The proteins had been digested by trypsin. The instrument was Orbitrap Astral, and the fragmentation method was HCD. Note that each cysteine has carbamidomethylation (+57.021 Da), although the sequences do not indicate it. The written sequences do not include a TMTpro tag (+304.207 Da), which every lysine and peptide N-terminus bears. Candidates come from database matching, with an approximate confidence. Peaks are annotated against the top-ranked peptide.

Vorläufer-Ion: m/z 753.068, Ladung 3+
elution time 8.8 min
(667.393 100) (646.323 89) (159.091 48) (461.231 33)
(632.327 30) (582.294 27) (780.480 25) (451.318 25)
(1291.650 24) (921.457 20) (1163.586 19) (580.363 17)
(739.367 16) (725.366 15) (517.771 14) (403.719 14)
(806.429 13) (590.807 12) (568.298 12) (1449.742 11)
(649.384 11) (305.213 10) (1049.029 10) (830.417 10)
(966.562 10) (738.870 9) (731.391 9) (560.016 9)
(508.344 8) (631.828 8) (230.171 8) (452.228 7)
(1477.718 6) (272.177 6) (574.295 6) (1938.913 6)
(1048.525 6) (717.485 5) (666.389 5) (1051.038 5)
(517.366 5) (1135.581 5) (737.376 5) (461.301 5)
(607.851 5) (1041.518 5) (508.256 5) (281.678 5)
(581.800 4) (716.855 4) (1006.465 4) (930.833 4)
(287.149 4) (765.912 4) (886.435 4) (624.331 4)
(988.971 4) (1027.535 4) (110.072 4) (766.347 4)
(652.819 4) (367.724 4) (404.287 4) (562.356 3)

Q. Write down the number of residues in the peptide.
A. Residue count: 13.

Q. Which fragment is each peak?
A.
| m/z | ion |
|---|---|
| 451.32 | y1 +K |
| 580.36 | y2 +E |
| 667.39 | y3 +S |
| 780.48 | y4 +I |
| 966.56 | y5 +W |
| 806.43 | b4 |
| 403.72 | b4++ |
| 921.46 | b5 +D |
| 461.23 | b5++ |
| 517.77 | b6++ +L |
| 1163.59 | b7 +E |
| 582.29 | b7++ |
| 1291.65 | b8 +Q |
| 646.32 | b8++ |
| 1477.72 | b9 +W |
| 739.37 | b9++ |
| 281.68 | y2-H2O++ |
| 649.38 | y3-H2O |
| 452.23 | b5-H2O++ |
| 830.42 | b11-H2O++ |
| 562.36 | a2 |
| 1135.58 | a7 |
| 159.09 | imm. W |
| 305.21 | tag ion |

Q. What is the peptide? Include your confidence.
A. RETDDLEQWISEK (high)

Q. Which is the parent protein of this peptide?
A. Spectrin beta chain, erythrocytic (SPTB, P11277), residues 1697 to 1709.

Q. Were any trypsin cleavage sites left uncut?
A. 1 (after R1).